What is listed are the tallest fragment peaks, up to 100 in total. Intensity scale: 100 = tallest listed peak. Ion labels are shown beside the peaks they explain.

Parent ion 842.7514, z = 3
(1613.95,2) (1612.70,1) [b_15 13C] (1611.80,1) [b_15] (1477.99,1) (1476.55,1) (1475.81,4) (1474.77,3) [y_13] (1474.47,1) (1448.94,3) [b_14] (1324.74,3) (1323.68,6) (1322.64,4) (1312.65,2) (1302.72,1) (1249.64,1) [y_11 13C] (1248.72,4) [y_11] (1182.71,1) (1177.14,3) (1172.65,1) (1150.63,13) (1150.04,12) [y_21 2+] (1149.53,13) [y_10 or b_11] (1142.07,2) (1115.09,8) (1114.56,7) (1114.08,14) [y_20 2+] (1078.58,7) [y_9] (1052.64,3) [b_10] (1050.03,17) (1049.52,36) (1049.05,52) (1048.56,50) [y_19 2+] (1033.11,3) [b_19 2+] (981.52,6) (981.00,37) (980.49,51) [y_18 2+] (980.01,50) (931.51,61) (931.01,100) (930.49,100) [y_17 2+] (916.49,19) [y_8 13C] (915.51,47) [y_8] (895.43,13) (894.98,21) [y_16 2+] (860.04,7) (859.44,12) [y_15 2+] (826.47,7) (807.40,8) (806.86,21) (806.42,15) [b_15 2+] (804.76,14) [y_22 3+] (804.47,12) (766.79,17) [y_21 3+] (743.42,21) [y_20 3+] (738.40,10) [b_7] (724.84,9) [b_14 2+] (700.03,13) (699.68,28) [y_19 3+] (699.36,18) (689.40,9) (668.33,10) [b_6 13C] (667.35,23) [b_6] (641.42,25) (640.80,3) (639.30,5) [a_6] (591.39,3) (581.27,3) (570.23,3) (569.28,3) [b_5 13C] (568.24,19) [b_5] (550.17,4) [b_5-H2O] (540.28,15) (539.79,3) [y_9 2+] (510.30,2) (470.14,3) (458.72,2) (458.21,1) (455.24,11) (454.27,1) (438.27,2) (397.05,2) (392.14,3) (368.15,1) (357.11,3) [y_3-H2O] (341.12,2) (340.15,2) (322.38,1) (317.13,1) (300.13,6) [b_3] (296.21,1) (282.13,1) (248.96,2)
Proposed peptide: DLAMHVAASRPEVAYPEQVSAER
How sure: 99%
PTMs: none
Chemical formula: C108H172N32O36S
Calculated mass: 2525.2333 Da
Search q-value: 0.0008
Observed mass: 2525.232 Da
Order taken from the database: S9-R10, P11-E12, V13-A14, P16-V19, S20-R23

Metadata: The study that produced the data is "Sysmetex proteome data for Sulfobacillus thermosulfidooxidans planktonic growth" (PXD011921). Recorded for this sample: organism: Sulfobacillus thermosulfidooxidans; strain: DSM 9293; genome: GCF_900176145.1; material: planktonic cells. The peptides come from proteins digested with trypsin. The mass spectrometer was LTQ Orbitrap Elite. Fragment masses are of low resolution, good to about 0.5 m/z.